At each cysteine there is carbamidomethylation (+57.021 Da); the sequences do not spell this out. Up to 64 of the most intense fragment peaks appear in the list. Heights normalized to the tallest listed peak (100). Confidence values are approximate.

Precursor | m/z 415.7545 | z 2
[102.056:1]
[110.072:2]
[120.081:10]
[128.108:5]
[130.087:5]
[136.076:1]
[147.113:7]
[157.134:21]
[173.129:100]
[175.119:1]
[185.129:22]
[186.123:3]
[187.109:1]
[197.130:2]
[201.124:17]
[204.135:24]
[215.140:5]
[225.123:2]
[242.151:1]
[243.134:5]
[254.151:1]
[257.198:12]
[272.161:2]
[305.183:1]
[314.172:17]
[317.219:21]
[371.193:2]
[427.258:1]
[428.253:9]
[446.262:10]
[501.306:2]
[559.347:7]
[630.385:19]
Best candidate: SLAIELGK (prob. 99%)
Modified residues: none | Elemental formula: C37H67N9O12 | Precursor mass error: +4.2 ppm | Share of listed intensity explained: 88% | Cleavages seen: 6 of 7 | From protein: 3-oxoacyl-[acyl-carrier-protein] reductase (HMPREF9195_00726, A0AA87NRB6) | Protein positions: 169-176 | Measured neutral mass: 829.494 Da | Stretches of unproven order: S1-L2
Annotation: y1 at 147.113, y2 at 204.135, y3 at 317.219, y4 at 446.262, y5 at 559.347, y6 at 630.385, b2 at 201.124, b3 at 272.161, y1-NH3 at 130.087, y2-H2O at 186.123, y2-NH3 at 187.109, y4-H2O at 428.253, b3-H2O at 254.151, a2 at 173.129, internal LA-CO at 157.134, internal LA at 185.129, internal IE-CO at 215.140, internal IE-H2O at 225.123, internal IE at 243.134, internal AIE at 314.172, internal LAIE at 427.258, imm. E at 102.056

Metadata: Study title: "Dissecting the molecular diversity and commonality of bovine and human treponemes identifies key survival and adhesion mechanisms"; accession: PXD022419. Conditions of this sample: material: cell pellet. Proteolysis: trypsin. Source instrument: Q Exactive.